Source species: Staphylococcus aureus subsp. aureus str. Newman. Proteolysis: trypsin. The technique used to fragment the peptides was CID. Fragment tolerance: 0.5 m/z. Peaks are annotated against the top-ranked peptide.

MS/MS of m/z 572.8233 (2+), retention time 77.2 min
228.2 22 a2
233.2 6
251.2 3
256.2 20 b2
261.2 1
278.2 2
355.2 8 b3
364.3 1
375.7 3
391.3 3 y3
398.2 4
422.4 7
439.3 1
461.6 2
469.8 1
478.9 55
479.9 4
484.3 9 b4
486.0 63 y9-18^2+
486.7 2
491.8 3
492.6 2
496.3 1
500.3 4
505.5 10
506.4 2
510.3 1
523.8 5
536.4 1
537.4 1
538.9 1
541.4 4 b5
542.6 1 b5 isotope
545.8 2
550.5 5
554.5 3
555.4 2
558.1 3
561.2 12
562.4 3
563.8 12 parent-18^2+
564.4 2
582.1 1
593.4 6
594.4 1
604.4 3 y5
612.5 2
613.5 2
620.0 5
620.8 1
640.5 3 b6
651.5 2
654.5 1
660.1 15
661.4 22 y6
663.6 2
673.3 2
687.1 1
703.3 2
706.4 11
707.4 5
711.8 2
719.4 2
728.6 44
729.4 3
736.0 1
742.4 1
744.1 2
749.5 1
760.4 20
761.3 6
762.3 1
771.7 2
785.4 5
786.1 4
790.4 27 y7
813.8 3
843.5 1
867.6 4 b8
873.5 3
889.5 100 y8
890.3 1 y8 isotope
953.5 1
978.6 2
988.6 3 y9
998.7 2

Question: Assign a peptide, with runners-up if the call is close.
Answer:
#1 (cam)-VVVEGVNIMK - fairly high, 85%